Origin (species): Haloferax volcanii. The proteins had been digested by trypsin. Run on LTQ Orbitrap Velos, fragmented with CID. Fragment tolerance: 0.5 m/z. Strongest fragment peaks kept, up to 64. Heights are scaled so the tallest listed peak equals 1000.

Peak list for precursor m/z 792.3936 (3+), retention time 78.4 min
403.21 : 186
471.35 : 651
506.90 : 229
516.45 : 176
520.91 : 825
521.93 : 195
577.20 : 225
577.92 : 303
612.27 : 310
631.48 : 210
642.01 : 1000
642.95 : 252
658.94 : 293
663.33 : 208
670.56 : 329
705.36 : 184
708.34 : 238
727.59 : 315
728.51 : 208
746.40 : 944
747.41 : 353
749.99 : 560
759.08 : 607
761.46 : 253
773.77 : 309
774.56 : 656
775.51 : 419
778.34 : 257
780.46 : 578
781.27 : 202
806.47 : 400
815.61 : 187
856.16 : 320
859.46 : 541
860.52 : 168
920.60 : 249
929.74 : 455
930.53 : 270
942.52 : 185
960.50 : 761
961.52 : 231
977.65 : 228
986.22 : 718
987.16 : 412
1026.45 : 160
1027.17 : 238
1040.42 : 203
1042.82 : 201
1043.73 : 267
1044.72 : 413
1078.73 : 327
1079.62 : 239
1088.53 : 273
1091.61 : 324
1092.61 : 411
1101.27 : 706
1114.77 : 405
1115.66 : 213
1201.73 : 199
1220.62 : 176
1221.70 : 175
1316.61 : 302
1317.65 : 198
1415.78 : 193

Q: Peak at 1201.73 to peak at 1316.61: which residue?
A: The observed gap, 114.88, agrees with the residue mass of aspartate (D), 115.03.

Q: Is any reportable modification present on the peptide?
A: Modified: yes (oxidation on M9).

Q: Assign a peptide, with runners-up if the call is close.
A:
* IAQDAIDDM(ox)VLDVTLDDDLLR 0.99

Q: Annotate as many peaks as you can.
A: y_6 746.40; y_8 960.50; b_20++ 1101.27; b_14++ 759.08; b_14-H2O++ 749.99; y_7 859.46; b_19++ 1044.72; b_15-H2O++ 806.47; y_6 iso1 747.41; b_6 612.27; b_12 1316.61; b_12++ 658.94; b_10 1088.53; b_13++ 708.34; y_8 iso1 961.52; y_5 631.48; b_11 1201.73; b_12 iso1 1317.65; b_13 1415.78; b_15++ 815.61; y_8-H2O 942.52; y_4 516.45; y_7 iso1 860.52